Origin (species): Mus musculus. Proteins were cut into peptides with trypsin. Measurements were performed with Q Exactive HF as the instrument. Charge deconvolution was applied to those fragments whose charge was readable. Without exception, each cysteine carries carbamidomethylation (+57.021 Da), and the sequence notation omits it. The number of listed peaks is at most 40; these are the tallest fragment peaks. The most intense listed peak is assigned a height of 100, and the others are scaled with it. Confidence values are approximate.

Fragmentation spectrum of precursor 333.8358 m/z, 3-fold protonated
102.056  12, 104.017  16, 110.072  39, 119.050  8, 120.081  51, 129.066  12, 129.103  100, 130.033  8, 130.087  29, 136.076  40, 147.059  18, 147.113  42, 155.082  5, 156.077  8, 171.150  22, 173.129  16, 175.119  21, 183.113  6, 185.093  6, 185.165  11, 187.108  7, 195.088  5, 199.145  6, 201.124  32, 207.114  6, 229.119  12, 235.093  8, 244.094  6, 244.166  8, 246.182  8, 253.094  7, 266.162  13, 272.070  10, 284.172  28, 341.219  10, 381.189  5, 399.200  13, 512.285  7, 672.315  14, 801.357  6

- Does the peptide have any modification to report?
  No modifications to list.

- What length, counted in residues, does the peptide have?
  A total of 8 residues.

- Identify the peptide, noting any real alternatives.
  VVECIDHK
Match confidence: firm, 99%

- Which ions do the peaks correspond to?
  y1 = 147.113, y2 = 284.172, y3 = 399.200, y4 = 512.285, y5 = 672.315, y6 = 801.357, b2 = 199.145, y1-H2O = 129.103, y1-NH3 = 130.087, y2-H2O = 266.162, y3-H2O = 381.189, a2 = 171.150, imm. E = 102.056, imm. H = 110.072

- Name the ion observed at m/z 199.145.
  The ion b2 gives the peak at m/z 199.145; it corresponds to the first 2 residues (VV), charge 1+.

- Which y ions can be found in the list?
  y1, y2, y3, y4, y5 and y6.

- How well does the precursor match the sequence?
  The m/z should be 333.8358 in theory, so the error is +0.1 ppm.

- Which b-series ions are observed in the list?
  b2.